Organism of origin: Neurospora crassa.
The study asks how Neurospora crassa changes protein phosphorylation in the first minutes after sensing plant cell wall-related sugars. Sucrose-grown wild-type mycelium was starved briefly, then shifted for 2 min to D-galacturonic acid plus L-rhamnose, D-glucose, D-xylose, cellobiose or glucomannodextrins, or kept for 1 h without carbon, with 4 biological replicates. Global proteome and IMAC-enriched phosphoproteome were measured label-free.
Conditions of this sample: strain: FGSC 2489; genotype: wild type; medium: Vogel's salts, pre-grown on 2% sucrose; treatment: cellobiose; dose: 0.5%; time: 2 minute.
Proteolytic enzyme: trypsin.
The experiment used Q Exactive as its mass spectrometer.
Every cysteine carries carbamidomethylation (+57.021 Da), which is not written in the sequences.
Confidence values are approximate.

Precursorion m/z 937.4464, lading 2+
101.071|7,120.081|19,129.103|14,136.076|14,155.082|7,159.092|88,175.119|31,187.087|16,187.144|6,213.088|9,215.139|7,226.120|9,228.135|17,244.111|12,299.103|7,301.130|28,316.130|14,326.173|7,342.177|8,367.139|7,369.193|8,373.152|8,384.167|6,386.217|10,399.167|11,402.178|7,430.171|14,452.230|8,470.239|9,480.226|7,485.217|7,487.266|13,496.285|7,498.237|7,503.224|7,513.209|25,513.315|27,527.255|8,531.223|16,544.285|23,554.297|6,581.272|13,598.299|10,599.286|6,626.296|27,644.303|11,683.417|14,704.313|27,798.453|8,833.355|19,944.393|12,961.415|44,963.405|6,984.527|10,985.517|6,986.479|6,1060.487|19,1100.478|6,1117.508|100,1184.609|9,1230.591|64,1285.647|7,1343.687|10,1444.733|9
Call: GGWETILGVQECGPSQR (confident, 99%)
Mods: only the fixed ones | Formula: C79H124N24O27S | Monoisotopic mass: 1872.8788 Da | Precursor error: -0.3 ppm | Share of listed intensity explained: 68% | Bond coverage: 12 of 16 | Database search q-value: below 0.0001 | Taxon: Neurospora crassa | Residues whose order the peaks leave open: G1-W3, P14-Q16
Peak identities:
y1: 175.119
y4: 487.266
y5: 544.285
y6: 704.313
y7: 833.355
y8: 961.415
y9: 1060.487
y10: 1117.508
y11: 1230.591
y12: 1343.687
y13: 1444.733
b3: 301.130
b4: 430.171
b5: 531.223
b6: 644.303
y4-NH3: 470.239
y5-NH3: 527.255
y8-NH3: 944.393
y10-NH3: 1100.478
b5-H2O: 513.209
b6-H2O: 626.296
a4: 402.178
a5: 503.224
int GP: 155.082
int TI-CO: 187.144
int TI: 215.139
int VQ: 228.135
int WE: 316.130
int GWE: 373.152
imm Q: 101.071
imm W: 159.092